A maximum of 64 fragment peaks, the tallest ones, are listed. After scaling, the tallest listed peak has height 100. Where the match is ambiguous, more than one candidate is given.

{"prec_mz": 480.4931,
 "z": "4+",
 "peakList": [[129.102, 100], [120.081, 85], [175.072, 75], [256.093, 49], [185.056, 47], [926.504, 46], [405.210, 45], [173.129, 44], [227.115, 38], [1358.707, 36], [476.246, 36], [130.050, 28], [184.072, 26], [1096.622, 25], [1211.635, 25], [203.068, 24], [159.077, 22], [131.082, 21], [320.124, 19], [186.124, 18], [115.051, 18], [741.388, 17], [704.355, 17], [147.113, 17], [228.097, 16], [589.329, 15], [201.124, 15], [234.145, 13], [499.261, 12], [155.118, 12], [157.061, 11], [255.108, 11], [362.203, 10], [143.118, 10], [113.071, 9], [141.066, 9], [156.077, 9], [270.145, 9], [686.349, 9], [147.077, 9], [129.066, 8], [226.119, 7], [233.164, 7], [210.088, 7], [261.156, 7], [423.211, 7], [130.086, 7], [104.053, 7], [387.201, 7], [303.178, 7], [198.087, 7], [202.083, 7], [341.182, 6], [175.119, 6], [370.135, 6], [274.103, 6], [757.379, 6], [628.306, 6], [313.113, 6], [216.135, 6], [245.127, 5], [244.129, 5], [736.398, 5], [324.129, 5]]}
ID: DSASSIFN[+0.9840]GIGKIEHGASK (confidence 95%)
Modified residues: deamidation on N8
Formula: C82H131N23O30
Theoretical neutral mass: 1917.9432 Da
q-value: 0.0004
Organism: Bacillus subtilis
Precursor neutral mass: 1917.943 Da
Residues whose order the peaks leave open: D1-S2, G9-I10, G11-K12, G16-A17
Peak identities: F immonium (120.08), int. GA (129.07), y1-H2O (129.10), y1-NH3 (130.09), int. SA-CO (131.08), int. SA-H2O (141.07), y1 (147.11), int. SA (159.08), int. SI-CO (173.13), a2 (175.07), b2-H2O (185.06), int. GK (186.12), int. SI (201.12), b2 (203.07), y2-H2O (216.14), y2 (234.15), b3-H2O (256.09), b3 (274.10), int. FN[+0.9840]G (320.12), int. EHG (324.13), y4 (362.20), y5 (499.26), y6 (628.31), y14++ (736.40), y7 (741.39), y9 (926.50), y11 (1096.62), y12 (1211.64), y13 (1358.71)

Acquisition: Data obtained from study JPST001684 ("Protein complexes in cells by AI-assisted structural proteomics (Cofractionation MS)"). This sample is of Bacillus subtilis subsp. subtilis str. 168 origin. Protease for the digest: trypsin. MS used: Q Exactive.